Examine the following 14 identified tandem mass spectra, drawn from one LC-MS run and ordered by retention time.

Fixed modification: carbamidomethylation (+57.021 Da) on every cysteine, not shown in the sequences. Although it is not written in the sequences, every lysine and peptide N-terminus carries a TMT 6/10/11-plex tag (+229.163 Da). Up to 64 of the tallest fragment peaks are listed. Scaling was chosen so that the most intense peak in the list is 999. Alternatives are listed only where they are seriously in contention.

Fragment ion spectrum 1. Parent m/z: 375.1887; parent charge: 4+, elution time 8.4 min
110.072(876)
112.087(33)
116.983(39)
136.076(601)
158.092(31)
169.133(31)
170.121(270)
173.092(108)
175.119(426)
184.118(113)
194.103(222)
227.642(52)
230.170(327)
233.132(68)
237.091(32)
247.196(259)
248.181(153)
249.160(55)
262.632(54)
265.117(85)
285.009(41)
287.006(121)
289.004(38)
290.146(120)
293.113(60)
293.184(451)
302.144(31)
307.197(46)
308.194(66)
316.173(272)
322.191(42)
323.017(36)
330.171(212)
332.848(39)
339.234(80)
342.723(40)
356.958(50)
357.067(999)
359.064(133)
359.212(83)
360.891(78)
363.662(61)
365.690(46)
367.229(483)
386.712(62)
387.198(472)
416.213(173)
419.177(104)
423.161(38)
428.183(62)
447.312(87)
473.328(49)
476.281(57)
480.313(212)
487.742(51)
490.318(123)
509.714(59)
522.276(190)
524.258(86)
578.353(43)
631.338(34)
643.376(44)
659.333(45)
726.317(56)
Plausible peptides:
1. HLYESDHPDR (firm, 99%)
Mass error: +3.1 ppm
Share of listed intensity explained: 51%
Peaks accounted for:
- y1, 175.119
- y2, 290.146
- y3, 387.198
- y3^2, 194.103
- y4, 524.258
- y4^2, 262.632
- y6, 726.317
- y6^2, 363.662
- y7^2, 428.183
- y8^2, 509.714
- b1, 367.229
- b1^2, 184.118
- b2, 480.313
- b3, 643.376
- b3^2, 322.191
- b4^2, 386.712
- b6^2, 487.742
- y1-NH3, 158.092
- y7-H2O^2, 419.177
- a1, 339.234
- int(YE-CO), 265.117
- int(YE), 293.113
- Imm-H, 110.072
- Imm-R-NH3, 112.087
- Imm-Y, 136.076
- whole tag, 230.170

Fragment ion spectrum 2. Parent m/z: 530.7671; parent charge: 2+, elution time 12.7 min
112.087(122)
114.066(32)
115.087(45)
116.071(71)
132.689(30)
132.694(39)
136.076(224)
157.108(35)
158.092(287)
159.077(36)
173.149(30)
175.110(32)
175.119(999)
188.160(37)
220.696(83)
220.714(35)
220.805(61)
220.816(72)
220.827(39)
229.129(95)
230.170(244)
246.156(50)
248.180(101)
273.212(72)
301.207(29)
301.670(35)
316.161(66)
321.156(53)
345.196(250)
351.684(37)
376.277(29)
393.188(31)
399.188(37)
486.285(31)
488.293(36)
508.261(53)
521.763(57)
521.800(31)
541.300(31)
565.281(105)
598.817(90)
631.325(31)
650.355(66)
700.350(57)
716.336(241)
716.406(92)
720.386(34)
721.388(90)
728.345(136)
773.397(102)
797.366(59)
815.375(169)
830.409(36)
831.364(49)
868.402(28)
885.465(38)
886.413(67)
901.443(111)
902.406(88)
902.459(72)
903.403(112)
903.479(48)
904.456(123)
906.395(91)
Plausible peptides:
1. DYGYSAR (firm, 99%)
Mass error: +0.8 ppm
Share of listed intensity explained: 58%
Peaks accounted for:
- y1, 175.119
- y2, 246.156
- y6, 716.336
- b1, 345.196
- b2, 508.261
- b3, 565.281
- b4, 728.345
- b5, 815.375
- b6, 886.413
- y1-H2O, 157.108
- y1-NH3, 158.092
- y2-NH3, 229.129
- y3-NH3, 316.161
- b5-H2O, 797.366
- b6-H2O, 868.402
- a4, 700.350
- precursor-H2O^2, 521.763
- int(SA), 159.077
- Imm-R-NH3, 112.087
- Imm-Y, 136.076
- whole tag, 230.170

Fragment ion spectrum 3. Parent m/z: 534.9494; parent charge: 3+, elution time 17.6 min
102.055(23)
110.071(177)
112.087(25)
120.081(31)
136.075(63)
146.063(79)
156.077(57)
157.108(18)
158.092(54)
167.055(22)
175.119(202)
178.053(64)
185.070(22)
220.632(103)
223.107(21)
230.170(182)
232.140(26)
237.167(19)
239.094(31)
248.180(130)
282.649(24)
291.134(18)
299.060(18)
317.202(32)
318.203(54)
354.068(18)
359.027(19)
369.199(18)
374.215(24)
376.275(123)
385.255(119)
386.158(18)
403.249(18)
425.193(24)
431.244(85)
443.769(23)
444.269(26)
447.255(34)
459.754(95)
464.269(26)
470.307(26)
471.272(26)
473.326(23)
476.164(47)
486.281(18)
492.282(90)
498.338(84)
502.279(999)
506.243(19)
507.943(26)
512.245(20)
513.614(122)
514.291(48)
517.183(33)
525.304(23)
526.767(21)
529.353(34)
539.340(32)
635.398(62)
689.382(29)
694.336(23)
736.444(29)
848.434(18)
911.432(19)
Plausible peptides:
1. M[Oxidation]M[Oxidation]GGQTTHLPLR (good, 90%)
Mass error: +2.7 ppm
Share of listed intensity explained: 28%
Peaks accounted for:
- y1, 175.119
- y3, 385.255
- y4, 498.338
- y5, 635.398
- y5^2, 318.203
- y6, 736.444
- y1-H2O, 157.108
- y1-NH3, 158.092
- precursor-CH4SO^3, 513.614
- Imm-H, 110.071
- Imm-R-NH3, 112.087
- whole tag, 230.170

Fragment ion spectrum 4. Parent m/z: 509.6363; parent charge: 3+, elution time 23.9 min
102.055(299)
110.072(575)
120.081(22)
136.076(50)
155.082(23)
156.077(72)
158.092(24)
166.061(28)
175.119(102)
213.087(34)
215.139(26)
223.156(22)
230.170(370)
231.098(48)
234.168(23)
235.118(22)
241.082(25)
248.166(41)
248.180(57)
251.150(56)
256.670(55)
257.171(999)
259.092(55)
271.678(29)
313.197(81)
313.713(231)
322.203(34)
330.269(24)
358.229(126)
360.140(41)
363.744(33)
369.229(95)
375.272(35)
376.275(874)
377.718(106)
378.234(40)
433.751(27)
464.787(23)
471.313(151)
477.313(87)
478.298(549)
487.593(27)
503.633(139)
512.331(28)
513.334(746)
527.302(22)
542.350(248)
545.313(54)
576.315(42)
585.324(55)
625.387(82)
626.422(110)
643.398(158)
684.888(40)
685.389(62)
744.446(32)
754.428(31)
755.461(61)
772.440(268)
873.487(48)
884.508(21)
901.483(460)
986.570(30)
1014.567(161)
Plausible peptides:
1. QLATEELHK (firm, 99%)
Mass error: +0.1 ppm
Share of listed intensity explained: 79%
Peaks accounted for:
- y1, 376.275
- y2, 513.334
- y2^2, 257.171
- y3, 626.422
- y3^2, 313.713
- y4, 755.461
- y4^2, 378.234
- y5, 884.508
- b1, 358.229
- b2, 471.313
- b3, 542.350
- b4, 643.398
- b5, 772.440
- b6, 901.483
- b7, 1014.567
- b8^2, 576.315
- y4-H2O^2, 369.229
- y5-H2O^2, 433.751
- b4-H2O, 625.387
- b5-H2O, 754.428
- a5, 744.446
- a6, 873.487
- a7, 986.570
- precursor-H2O^3, 503.633
- int(TE-H2O), 213.087
- int(LH-CO), 223.156
- int(TE), 231.098
- int(EE-H2O), 241.082
- int(LH), 251.150
- int(EE), 259.092
- int(TEE), 360.140
- Imm-E, 102.055
- Imm-H, 110.072
- whole tag, 230.170

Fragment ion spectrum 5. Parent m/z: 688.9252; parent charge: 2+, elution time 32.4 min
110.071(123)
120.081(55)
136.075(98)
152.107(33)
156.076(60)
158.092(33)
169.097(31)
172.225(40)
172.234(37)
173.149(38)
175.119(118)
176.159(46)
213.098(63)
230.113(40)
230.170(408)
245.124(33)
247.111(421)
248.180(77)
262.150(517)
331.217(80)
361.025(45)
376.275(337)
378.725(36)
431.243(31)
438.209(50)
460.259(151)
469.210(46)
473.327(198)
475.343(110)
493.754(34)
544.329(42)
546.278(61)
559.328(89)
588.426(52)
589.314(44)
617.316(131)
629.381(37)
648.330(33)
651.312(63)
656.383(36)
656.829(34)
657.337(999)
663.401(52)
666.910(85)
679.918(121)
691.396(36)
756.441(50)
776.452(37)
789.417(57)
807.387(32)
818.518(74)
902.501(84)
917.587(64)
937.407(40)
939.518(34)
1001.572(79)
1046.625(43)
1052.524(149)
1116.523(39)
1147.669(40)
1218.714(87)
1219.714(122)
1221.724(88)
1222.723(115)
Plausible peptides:
1. TEVETLVK (firm, 99%)
Mass error: +2.2 ppm
Share of listed intensity explained: 27%
Peaks accounted for:
- y1, 376.275
- y2, 475.343
- y3, 588.426
- y5, 818.518
- y6, 917.587
- y7, 1046.625
- b1, 331.217
- b2, 460.259
- b3, 559.328
- b5, 789.417
- b6, 902.501
- b7, 1001.572
- precursor-H2O^2, 679.918
- whole tag, 230.170

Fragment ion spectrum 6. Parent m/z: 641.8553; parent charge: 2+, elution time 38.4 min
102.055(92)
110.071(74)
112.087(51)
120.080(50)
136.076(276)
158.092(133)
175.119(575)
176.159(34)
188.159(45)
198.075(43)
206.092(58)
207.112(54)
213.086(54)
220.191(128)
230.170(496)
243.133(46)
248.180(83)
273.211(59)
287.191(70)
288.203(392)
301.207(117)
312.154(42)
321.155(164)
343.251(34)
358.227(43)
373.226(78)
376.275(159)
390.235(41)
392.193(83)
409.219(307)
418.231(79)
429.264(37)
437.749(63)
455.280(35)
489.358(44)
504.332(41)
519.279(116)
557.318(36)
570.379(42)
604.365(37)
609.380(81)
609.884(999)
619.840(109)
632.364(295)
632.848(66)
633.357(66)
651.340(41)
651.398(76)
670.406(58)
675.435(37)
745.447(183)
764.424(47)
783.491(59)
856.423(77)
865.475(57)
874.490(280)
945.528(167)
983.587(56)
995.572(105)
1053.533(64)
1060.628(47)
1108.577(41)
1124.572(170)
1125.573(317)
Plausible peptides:
1. GMTILEAYR (firm, 99%)
Mass error: +0.5 ppm
Share of listed intensity explained: 46%
Peaks accounted for:
- y1, 175.119
- y3, 409.219
- y5, 651.340
- y6, 764.424
- y7, 865.475
- b1, 287.191
- b2, 418.231
- b3, 519.279
- b4, 632.364
- b5, 745.447
- b6, 874.490
- b7, 945.528
- y1-NH3, 158.092
- y2-NH3, 321.155
- y3-NH3, 392.193
- a2, 390.235
- a4, 604.365
- precursor-H2O^2, 632.848
- Imm-E, 102.055
- Imm-R-NH3, 112.087
- Imm-Y, 136.076
- whole tag, 230.170

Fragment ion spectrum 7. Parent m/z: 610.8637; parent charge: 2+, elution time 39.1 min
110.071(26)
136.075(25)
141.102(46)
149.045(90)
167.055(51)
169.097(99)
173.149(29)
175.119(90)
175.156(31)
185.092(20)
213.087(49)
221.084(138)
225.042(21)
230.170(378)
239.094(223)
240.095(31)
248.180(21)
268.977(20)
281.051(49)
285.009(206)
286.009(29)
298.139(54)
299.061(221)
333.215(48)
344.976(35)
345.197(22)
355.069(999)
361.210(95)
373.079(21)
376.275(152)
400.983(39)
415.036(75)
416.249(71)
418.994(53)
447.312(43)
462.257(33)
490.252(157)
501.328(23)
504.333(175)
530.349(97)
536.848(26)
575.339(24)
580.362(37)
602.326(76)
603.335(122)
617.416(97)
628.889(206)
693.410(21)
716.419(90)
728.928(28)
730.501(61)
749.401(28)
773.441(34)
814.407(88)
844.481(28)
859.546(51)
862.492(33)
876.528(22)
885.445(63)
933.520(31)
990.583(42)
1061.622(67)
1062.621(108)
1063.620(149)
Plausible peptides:
1. DQLYLALR (good, 90%)
Mass error: +0.1 ppm
Share of listed intensity explained: 12%
Peaks accounted for:
- y1, 175.119
- y7, 876.528
- b1, 345.197
- b4, 749.401
- b5, 862.492
- b6, 933.520
- b5-H2O, 844.481
- Imm-Y, 136.075
- whole tag, 230.170
Likely interfering peptide: MELLGAK, charge 2, m/z 610.38; its peaks: y1 376.275, y2 447.312, b2 490.252, y3 504.333, b3 603.335, y4 617.416, b4 716.419, y5 730.501, b5 773.441, y6 859.546

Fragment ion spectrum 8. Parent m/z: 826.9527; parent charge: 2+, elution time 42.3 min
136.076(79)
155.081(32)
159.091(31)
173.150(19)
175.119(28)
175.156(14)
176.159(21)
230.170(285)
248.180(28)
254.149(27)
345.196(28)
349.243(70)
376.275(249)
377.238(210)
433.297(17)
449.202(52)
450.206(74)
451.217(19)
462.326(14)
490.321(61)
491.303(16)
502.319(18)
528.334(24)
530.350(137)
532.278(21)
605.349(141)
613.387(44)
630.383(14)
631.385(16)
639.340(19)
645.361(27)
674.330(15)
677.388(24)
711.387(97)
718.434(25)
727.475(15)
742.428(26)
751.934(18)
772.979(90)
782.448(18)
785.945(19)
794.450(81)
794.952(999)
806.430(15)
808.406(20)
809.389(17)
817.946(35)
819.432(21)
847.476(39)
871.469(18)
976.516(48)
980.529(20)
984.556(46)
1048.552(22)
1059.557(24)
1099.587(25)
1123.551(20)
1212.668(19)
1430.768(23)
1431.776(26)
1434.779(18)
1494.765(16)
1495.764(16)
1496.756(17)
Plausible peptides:
1. FIDLEEM[Oxidation]PGK (firm, 99%)
Mass error: +0.7 ppm
Share of listed intensity explained: 69%
Peaks accounted for:
- y1, 376.275
- y2, 433.297
- y3, 530.350
- y4, 677.388
- y5, 806.430
- y7, 1048.552
- b1, 377.238
- b2, 490.321
- b3, 605.349
- b4, 718.434
- b5, 847.476
- b6, 976.516
- b7, 1123.551
- y4-CH4SO, 613.387
- y5-CH4SO, 742.428
- y6-CH4SO, 871.469
- y7-CH4SO, 984.556
- y8-CH4SO, 1099.587
- y9-CH4SO, 1212.668
- b7-CH4SO, 1059.557
- a1, 349.243
- a2, 462.326
- precursor-CH4SO^2, 794.952
- precursor-H2O^2, 817.946
- whole tag, 230.170

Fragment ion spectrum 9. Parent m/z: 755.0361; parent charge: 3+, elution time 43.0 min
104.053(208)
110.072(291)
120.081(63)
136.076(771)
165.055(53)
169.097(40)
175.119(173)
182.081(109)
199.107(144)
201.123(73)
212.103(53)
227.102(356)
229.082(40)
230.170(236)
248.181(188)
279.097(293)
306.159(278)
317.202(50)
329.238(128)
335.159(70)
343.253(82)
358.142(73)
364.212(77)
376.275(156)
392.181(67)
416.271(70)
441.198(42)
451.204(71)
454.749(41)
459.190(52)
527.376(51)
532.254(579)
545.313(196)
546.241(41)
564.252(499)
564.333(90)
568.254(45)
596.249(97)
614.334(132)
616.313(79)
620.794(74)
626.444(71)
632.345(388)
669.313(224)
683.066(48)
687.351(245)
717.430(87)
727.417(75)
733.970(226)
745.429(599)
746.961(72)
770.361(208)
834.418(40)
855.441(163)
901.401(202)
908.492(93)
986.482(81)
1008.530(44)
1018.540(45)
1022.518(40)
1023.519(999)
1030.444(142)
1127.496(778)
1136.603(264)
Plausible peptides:
1. SVESLYDLPEMTHPEMR (firm, 99%)
Mass error: +0.1 ppm
Share of listed intensity explained: 78%
Peaks accounted for:
- y1, 175.119
- y2, 306.159
- y4, 532.254
- y5, 669.313
- y5^2, 335.159
- y6, 770.361
- y7, 901.401
- y7^2, 451.204
- y8, 1030.444
- y9, 1127.496
- y9^2, 564.252
- y10^2, 620.794
- b1, 317.202
- b2, 416.271
- b3, 545.313
- b4, 632.345
- b5, 745.429
- b6, 908.492
- b7, 1023.519
- b8, 1136.603
- b4-H2O, 614.334
- b5-H2O, 727.417
- a5, 717.430
- int(PE-CO), 199.107
- int(SL), 201.123
- int(PE), 227.102
- int(YD), 279.097
- int(PEM), 358.142
- int(LYD), 392.181
- int(PEMT), 459.190
- int(PEMTH), 596.249
- Imm-M, 104.053
- Imm-H, 110.072
- Imm-Y, 136.076
- whole tag, 230.170

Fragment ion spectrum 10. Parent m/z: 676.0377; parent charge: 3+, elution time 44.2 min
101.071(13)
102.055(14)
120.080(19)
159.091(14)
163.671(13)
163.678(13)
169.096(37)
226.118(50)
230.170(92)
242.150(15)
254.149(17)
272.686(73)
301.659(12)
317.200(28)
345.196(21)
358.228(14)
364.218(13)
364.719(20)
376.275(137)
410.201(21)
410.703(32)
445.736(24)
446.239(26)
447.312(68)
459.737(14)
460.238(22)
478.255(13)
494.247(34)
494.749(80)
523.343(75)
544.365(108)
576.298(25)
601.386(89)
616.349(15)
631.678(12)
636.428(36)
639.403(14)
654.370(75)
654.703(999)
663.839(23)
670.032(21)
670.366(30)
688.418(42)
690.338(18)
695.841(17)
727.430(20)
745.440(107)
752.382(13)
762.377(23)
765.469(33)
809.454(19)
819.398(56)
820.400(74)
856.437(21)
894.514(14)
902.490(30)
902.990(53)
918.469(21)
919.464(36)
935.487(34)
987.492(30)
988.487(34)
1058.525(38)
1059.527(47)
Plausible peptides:
1. DLM[Oxidation]REELEEIFK (good, 90%)
Mass error: +2.7 ppm
Share of listed intensity explained: 49%
Peaks accounted for:
- y1, 376.275
- y2, 523.343
- y3, 636.428
- y4, 765.469
- y5, 894.514
- b1, 345.196
- b5^2, 445.736
- b9^2, 695.841
- b10^2, 752.382
- a1, 317.200
- precursor-CH4SO^3, 654.703
- precursor-H2O^3, 670.032
- precursor-NH3^3, 670.366
- Imm-E, 102.055
- Imm-F, 120.080
- whole tag, 230.170
- b5^2+i, 446.239

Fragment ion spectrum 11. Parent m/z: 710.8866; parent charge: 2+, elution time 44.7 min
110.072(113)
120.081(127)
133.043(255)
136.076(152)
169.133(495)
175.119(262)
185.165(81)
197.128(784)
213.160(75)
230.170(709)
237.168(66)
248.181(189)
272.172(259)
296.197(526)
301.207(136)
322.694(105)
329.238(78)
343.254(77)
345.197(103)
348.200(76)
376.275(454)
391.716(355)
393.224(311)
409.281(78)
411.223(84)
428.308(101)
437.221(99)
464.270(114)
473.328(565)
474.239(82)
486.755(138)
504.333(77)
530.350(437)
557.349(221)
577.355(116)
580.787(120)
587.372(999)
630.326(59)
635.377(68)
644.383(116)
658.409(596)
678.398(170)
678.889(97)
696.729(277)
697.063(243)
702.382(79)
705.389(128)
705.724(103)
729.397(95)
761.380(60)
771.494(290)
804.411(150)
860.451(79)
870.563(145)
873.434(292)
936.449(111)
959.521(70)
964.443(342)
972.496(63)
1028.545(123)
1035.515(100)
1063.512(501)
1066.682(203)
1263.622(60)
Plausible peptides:
1. DEVGVLADAFR (good, 90%)
Mass error: +1.8 ppm
Share of listed intensity explained: 14%
Peaks accounted for:
- y1, 175.119
- y3, 393.224
- b1, 345.197
- b2, 474.239
- b4, 630.326
- b5, 729.397
- b8, 1028.545
- Imm-F, 120.081
- whole tag, 230.170
Likely interfering peptide: VVESCCVPVVIAGGPK, charge 3, m/z 710.40; its peaks: y1 376.275, b2 428.308, y2 473.328, y3 530.350, b3 557.349, y4 587.372, b4 644.383, y5 658.409, y6 771.494, b5 804.411, y7 870.563, b6 964.443, b7 1063.512, y9 1066.682

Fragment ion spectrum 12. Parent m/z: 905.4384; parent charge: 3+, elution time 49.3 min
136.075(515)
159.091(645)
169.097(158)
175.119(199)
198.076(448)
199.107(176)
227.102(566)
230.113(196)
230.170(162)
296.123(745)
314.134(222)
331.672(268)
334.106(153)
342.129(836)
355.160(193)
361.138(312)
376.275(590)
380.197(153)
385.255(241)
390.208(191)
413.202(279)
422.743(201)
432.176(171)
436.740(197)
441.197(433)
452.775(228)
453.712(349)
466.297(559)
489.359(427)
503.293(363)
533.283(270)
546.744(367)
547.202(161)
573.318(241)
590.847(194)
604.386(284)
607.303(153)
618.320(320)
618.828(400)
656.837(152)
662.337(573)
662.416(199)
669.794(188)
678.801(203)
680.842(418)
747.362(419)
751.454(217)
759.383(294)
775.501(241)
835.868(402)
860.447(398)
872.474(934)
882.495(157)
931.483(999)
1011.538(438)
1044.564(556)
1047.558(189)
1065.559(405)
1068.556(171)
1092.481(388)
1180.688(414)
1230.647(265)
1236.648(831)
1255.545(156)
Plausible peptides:
1. SQQGEM[Oxidation]ADYTQWIAIEDLTNR (firm, 99%)
Mass error: +2.8 ppm
Share of listed intensity explained: 28%
Peaks accounted for:
- y1, 175.119
- y3, 390.208
- y4, 503.293
- y5, 618.320
- y6, 747.362
- y7, 860.447
- y8, 931.483
- y9, 1044.564
- y10, 1230.647
- b3, 573.318
- b5, 759.383
- b8, 1092.481
- b9, 1255.545
- int(GEM[Oxidation]), 334.106
- Imm-Y, 136.075
- Imm-W, 159.091
- whole tag, 230.170
Likely interfering peptide: GVEM[Oxidation]PLPEDVIVAPELSENATPHLQTVEK, charge 4, m/z 904.99; its peaks: y1 376.275, y3 604.386, b4 662.337, b6 872.474, y8 1180.688

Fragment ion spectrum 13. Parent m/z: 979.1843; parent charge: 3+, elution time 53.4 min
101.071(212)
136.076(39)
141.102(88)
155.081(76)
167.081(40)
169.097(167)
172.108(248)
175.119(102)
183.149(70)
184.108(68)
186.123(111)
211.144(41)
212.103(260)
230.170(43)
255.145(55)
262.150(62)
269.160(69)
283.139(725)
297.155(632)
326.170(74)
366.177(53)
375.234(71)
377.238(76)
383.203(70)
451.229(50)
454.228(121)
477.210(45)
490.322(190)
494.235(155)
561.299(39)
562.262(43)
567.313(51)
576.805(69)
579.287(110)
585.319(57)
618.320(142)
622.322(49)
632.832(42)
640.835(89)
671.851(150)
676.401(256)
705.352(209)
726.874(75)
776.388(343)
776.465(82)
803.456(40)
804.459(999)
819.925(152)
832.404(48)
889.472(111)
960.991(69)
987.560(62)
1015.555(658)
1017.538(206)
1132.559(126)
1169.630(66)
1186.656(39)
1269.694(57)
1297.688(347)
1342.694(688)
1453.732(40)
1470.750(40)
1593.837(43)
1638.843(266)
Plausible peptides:
1. FLWQPNPGQPAQPLDQIASGGELSR (firm, 99%)
Mass error: +4.1 ppm
Share of listed intensity explained: 89%
Peaks accounted for:
- y1, 175.119
- y2, 262.150
- y3, 375.234
- y5, 561.299
- y6, 618.320
- y7, 705.352
- y8, 776.388
- y9, 889.472
- y10, 1017.538
- y11, 1132.559
- y13, 1342.694
- y13^2, 671.851
- y14, 1470.750
- y16, 1638.843
- y16^2, 819.925
- y19^2, 960.991
- b1, 377.238
- b2, 490.322
- b3, 676.401
- b4, 804.459
- b6, 1015.555
- b8, 1169.630
- b9, 1297.688
- b12, 1593.837
- y14-NH3, 1453.732
- y14-H2O^2, 726.874
- a4, 776.465
- a6, 987.560
- a9, 1269.694
- int(PA-CO), 141.102
- int(PG), 155.081
- int(PA), 169.097
- int(PL-CO), 183.149
- int(PN-CO), 184.108
- int(PL), 211.144
- int(PN), 212.103
- int(PGQ), 283.139
- int(QPA), 297.155
- int(PLD), 326.170
- int(PNPG), 366.177
- int(PGQPA), 451.229
- int(QPLD), 454.228
- int(PNPGQ), 494.235
- int(PLDQI), 567.313
- int(PGQPAQ), 579.287
- int(PAQPLD), 622.322
- Imm-Q, 101.071
- whole tag, 230.170

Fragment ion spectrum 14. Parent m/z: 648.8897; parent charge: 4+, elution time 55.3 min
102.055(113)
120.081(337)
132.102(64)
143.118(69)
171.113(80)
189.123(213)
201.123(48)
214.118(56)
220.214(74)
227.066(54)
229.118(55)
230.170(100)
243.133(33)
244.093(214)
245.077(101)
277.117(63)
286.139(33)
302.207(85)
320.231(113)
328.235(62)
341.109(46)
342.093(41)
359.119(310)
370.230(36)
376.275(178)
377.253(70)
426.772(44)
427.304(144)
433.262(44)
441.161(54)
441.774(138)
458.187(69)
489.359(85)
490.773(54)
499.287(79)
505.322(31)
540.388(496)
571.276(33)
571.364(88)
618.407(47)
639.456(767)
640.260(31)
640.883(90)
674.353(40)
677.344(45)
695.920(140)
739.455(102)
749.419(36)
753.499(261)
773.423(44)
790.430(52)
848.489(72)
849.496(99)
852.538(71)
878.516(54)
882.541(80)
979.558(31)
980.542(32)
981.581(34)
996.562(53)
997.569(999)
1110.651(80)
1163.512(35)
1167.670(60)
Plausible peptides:
1. VDETVLFKPLLM[Oxidation]DQLK (good, 90%)
Mass error: +3.1 ppm
Share of listed intensity explained: 15%
Peaks accounted for:
- y1, 376.275
- y2, 489.359
- b4, 674.353
- b5, 773.423
- b8^2, 695.920
- b13-H2O^2, 979.558
- Imm-E, 102.055
- Imm-F, 120.081
- whole tag, 230.170

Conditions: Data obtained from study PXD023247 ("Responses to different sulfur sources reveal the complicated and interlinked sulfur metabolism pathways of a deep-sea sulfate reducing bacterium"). The sample was taken from Oceanidesulfovibrio marinus. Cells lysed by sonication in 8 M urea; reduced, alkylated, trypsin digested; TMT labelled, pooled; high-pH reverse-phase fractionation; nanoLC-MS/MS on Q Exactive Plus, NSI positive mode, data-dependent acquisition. The sample: run type: fraction series; strain: CS1; material: cells. Enzymatic digestion was performed using trypsin. Run on Q Exactive Plus, fragmented with HCD.